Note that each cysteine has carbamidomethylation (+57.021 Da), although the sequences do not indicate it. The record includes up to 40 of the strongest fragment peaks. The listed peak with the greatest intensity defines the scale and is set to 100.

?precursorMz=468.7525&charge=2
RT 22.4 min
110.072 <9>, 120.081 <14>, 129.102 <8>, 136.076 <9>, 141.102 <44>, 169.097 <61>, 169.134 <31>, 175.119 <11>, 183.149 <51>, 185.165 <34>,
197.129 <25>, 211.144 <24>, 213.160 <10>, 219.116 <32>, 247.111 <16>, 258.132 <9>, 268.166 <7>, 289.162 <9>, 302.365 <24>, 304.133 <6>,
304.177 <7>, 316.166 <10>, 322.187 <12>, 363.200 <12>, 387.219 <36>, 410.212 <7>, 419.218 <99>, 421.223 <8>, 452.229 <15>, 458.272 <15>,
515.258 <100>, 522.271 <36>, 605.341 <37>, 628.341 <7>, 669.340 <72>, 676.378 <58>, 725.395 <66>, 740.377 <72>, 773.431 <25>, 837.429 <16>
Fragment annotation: y1 = 175.119, y3 = 421.223, y4 = 522.271, y5 = 669.340, y6 = 740.377, y7 = 837.429, y7++ = 419.218, b2 = 197.129, b3 = 268.166, y4-CH4SO = 458.272, y5-CH4SO = 605.341, y6-CH4SO = 676.378, y7-CH4SO = 773.431, y7-CH4SO++ = 387.219, y7-H2O++ = 410.212, a2 = 169.134, int PAF = 316.166, imm. F = 120.081
Sequence: VPAFTVM(ox)R
Est. probability: 99%
Not ruled out: n/a
Mods: oxidation on M7
Calculated monoisotopic mass: 935.4899 Da
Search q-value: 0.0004
Stretches of unproven order: V6-M7

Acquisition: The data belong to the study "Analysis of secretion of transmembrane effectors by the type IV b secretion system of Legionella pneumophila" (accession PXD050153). The analysed material came from Legionella pneumophila. The study asks how transmembrane-domain effectors of Legionella pneumophila are secreted by the type IVb (Dot/Icm) secretion system. Bacterial crude membranes were separated on a sucrose density gradient into 12 fractions, and fractions were analysed by in-gel digestion and LC-MS/MS to profile effector localisation. Some inner membrane samples were urea-extracted before analysis. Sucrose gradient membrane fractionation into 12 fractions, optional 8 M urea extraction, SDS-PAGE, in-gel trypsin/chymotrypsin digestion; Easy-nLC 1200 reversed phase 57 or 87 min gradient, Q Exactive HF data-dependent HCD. The protease here was trypsin. Fragmentation type: HCD.